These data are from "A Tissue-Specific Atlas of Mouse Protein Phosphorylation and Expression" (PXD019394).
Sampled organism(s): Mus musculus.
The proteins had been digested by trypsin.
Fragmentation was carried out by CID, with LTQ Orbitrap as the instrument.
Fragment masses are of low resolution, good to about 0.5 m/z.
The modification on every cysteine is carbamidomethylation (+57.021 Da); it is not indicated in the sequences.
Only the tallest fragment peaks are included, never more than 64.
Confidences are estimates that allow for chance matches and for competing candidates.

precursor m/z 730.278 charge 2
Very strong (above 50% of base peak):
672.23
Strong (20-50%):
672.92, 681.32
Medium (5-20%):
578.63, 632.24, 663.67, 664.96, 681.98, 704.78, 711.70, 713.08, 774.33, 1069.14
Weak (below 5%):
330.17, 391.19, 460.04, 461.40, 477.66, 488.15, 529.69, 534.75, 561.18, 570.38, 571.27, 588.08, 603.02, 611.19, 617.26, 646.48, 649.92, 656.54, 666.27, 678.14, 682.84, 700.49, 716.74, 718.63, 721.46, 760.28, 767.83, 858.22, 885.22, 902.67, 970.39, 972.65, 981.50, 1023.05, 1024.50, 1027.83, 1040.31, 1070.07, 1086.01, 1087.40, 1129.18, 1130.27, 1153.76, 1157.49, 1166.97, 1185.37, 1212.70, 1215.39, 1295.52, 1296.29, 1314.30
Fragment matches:
y4	488.15
y7	774.33
y10++	578.63
y12++	664.96
b4	391.19
b8	858.22
b11	1185.37
b5-H3PO4	460.04
b6-H3PO4	588.08
b8-H3PO4	760.28
b11-H3PO4	1087.40
b12-H3PO4	1215.39
b12-H2O	1295.52
b12-NH3	1296.29
b10-NH3 or y9	1069.14
p-H3PO4++	681.32
Sequence: MGDSS(ph)QGDNNVQK, 0.90 / MGDS(ph)SQGDNNVQK, 0.10
Positional isomers that this scan does not fully resolve.
Modified residues: phosphorylation on S5
Bond coverage: 7 of 12
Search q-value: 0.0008
Protein: Ubiquitin-protein ligase E3A (Ube3a, O08759)
Protein's organism: Mus musculus